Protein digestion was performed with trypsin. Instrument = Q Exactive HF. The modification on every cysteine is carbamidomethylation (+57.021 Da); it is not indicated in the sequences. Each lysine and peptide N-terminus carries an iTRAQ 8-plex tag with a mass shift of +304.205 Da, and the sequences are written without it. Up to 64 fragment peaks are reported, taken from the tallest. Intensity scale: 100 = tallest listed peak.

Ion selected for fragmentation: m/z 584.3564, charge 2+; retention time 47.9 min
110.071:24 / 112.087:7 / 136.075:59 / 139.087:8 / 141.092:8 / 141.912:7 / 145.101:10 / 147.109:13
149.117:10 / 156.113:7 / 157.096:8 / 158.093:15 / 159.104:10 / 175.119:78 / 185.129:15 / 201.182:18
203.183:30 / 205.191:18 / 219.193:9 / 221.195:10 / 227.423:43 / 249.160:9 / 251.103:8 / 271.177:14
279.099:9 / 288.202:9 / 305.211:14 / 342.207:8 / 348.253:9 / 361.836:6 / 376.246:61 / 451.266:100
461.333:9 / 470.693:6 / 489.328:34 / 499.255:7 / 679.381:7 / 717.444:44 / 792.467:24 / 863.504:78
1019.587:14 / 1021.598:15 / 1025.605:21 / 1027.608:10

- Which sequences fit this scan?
  #1 ALIDYLR (fairly high)

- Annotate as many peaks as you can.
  {"imm. R-NH3": 112.087, "imm. Y": 136.075, "y1-NH3": 158.093, "y1": 175.119, "internal DY-CO": 251.103, "y2-NH3": 271.177, "internal DY": 279.099, "y2": 288.202, "cleaved tag": 305.211, "a1": 348.253, "b1": 376.246, "y3": 451.266, "a2": 461.333, "b2": 489.328, "y5": 679.381, "b4": 717.444, "y6": 792.467}

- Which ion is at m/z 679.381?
  What appears at m/z 679.381 is y5, namely the last 5 residues (IDYLR), charge 1+.

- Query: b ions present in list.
  b1, b2 and b4.

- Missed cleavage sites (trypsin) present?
  None present.

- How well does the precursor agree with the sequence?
  The expected m/z is 584.3556, making the error +1.4 ppm.